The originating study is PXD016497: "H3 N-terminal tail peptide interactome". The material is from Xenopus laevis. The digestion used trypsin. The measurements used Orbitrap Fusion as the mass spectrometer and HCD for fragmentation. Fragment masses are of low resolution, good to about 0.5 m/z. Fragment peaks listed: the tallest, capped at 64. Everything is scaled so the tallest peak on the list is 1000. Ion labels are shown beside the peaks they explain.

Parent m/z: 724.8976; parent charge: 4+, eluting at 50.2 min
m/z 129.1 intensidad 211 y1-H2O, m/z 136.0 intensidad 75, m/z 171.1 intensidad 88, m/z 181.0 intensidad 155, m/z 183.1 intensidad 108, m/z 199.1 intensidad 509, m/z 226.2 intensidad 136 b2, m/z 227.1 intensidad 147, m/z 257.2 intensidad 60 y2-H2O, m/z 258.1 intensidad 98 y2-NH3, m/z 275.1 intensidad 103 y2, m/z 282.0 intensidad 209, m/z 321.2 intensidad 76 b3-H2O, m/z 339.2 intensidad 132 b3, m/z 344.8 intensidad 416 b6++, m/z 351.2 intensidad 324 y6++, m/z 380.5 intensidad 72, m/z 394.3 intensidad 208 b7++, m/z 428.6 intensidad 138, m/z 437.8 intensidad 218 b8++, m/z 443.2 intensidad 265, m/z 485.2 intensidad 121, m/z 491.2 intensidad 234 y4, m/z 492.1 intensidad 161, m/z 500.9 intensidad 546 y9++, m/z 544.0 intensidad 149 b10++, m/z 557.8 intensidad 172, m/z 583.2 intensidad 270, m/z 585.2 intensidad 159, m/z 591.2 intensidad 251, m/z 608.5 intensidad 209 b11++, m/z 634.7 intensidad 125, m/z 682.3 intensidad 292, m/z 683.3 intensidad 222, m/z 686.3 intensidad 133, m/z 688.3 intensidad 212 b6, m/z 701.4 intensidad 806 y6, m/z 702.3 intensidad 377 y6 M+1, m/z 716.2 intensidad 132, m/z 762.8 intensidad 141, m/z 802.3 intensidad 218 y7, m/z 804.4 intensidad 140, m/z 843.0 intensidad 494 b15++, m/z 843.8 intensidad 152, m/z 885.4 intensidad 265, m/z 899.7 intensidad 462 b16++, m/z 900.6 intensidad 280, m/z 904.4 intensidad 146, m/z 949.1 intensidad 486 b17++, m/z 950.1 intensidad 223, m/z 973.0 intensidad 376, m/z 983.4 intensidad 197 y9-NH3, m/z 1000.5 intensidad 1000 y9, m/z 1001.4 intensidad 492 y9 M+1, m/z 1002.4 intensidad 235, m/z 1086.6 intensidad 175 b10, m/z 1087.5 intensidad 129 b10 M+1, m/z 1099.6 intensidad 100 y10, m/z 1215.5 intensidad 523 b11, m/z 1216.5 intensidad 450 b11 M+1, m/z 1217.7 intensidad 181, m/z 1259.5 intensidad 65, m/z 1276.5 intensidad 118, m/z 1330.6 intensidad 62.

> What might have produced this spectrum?
1) KPLPDHVSIVEPKDEIVPTTPISEQK (confidence 0.99)

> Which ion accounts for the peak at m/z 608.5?
At m/z 608.5 the ion is b11++, which denotes the first 11 residues (KPLPDHVSIVE), charge 2+.

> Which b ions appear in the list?
b2, b3, b6, b7, b8, b10, b11, b15, b16 and b17.